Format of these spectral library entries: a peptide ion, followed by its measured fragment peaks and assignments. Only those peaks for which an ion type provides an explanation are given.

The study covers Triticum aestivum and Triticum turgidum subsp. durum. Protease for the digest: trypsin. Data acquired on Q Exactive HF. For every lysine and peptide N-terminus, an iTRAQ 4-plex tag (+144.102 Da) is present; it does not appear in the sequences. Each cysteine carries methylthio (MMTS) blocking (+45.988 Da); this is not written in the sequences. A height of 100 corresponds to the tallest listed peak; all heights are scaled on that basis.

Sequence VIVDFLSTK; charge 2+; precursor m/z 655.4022
120.081 | 100 F immonium;
145.109 | 83 tag ion;
291.213 | 73 y1;
854.467 | 50 y6;
244.177 | 44 b1;
571.354 | 43 b4;
479.289 | 35 y3;
1066.611 | 31 y8;
953.539 | 31 y7;
216.182 | 27 a1;
739.443 | 21 y5;
357.260 | 20 b2;
392.262 | 19 y2;
592.378 | 15 y4
Certainty: confident, 99%

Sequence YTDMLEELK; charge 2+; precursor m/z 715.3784
1429.740 | 100 precursor;
524.245 | 32 b3;
291.215 | 26 y1;
145.109 | 25 tag ion;
404.298 | 21 y2;
1122.596 | 16 y8;
906.508 | 14 y6;
655.281 | 12 b4;
533.339 | 9 y3;
662.382 | 8 y4;
775.462 | 8 y5;
768.372 | 7 b5;
897.415 | 5 b6;
308.172 | 4 b1;
136.076 | 4 Y immonium;
1026.459 | 4 b7;
515.328 | 3 y3-18;
280.177 | 3 a1;
706.376 | 3 precursor-18^2;
104.053 | 2 M immonium
Certainty: confident, 99%

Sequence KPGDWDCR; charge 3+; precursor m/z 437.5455
145.109 | 100 tag ion;
324.114 | 94 y2;
175.118 | 60 y1;
894.317 | 44 y7;
343.706 | 32 b4^2;
987.509 | 30 b6;
797.273 | 21 y6;
209.156 | 18 b1^2;
625.219 | 15 y4;
112.087 | 10 R-17 immonium;
159.091 | 8 W immonium
Certainty: confident, 99%